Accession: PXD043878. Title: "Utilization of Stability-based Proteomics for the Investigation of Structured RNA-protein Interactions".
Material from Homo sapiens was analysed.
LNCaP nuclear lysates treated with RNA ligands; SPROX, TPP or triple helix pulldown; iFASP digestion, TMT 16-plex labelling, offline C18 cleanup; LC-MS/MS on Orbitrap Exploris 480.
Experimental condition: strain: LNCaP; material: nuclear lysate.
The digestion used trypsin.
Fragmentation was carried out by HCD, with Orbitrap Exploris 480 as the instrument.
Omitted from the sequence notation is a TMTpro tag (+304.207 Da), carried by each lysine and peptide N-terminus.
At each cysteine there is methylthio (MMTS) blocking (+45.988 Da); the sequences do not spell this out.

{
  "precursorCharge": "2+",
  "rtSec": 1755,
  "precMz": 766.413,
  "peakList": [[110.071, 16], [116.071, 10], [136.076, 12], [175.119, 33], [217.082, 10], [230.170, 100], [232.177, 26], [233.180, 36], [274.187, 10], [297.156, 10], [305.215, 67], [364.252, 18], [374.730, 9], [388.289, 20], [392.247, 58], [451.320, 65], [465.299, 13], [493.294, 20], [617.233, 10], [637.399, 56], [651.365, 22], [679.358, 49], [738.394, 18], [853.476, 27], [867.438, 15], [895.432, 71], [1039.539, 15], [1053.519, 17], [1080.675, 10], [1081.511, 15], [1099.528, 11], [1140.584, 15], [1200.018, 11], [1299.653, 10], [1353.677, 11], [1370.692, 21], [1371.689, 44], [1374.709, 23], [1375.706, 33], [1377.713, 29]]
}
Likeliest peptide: STGESEWK (98%)
Chemical formula: C55[13C]14H108N12[15N]4O22; Calculated mass: 1530.8175 Da; Intensity explained: 51%; Cleavages seen: 5 of 7; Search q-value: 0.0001; Precursor neutral mass: 1530.811 Da; Peptide ends: one end was not made by the enzyme
Fragment assignments: 305.215 = cleaved tag, 364.252 = a1, 392.247 = b1, 451.320 = y1, 465.299 = a2, 493.294 = b2, 637.399 = y2, 651.365 = a4, 679.358 = b4, 853.476 = y4, 867.438 = a6, 895.432 = b6, 1039.539 = y6, 1053.519 = a7, 1081.511 = b7, 1140.584 = y7